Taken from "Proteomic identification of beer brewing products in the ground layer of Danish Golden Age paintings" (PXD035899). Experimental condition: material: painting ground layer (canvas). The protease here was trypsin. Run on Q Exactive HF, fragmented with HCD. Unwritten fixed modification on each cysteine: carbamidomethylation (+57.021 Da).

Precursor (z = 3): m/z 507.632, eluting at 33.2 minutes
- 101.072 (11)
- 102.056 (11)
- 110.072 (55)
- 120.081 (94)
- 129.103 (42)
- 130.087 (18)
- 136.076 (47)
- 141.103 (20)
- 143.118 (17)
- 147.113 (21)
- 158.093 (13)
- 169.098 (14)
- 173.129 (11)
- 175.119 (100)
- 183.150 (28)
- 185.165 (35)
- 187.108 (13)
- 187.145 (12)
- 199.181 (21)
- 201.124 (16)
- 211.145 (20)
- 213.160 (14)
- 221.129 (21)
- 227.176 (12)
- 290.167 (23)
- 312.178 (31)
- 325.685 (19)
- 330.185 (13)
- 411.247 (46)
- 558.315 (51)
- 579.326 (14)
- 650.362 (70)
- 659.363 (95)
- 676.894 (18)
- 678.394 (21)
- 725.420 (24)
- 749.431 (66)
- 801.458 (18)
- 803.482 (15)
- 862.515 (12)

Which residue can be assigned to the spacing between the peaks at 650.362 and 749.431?
A gap of 99.069 fits valine (V), residue mass 99.068.

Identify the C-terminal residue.
Residue: arginine (R).

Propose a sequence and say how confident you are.
APIRPDVITFVHR (confidence 0.99)

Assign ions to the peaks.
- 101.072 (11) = ?
- 102.056 (11) = ?
- 110.072 (55) = immonium H
- 120.081 (94) = immonium F
- 129.103 (42) = ?
- 130.087 (18) = ?
- 136.076 (47) = ?
- 141.103 (20) = a2
- 143.118 (17) = ?
- 147.113 (21) = ?
- 158.093 (13) = y1-NH3
- 169.098 (14) = b2
- 173.129 (11) = ?
- 175.119 (100) = y1
- 183.150 (28) = PI-CO internal
- 185.165 (35) = VI-CO internal
- 187.108 (13) = ?
- 187.145 (12) = ?
- 199.181 (21) = ?
- 201.124 (16) = ?
- 211.145 (20) = PI internal
- 213.160 (14) = VI internal
- 221.129 (21) = ?
- 227.176 (12) = ?
- 290.167 (23) = ?
- 312.178 (31) = y2
- 325.685 (19) = b6++
- 330.185 (13) = y5++
- 411.247 (46) = y3
- 558.315 (51) = y4
- 579.326 (14) = PIRPD internal
- 650.362 (70) = b6
- 659.363 (95) = y5
- 676.894 (18) = y11++
- 678.394 (21) = PIRPDV internal
- 725.420 (24) = y12++
- 749.431 (66) = b7
- 801.458 (18) = ?
- 803.482 (15) = ?
- 862.515 (12) = b8

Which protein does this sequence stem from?
Large ribosomal subunit protein uL4 C-terminal domain-containing protein (CFC21_007466, A0A9R1IRE6, Triticum aestivum), residues 33 to 45; the same sequence is also encoded elsewhere (other genes: 6).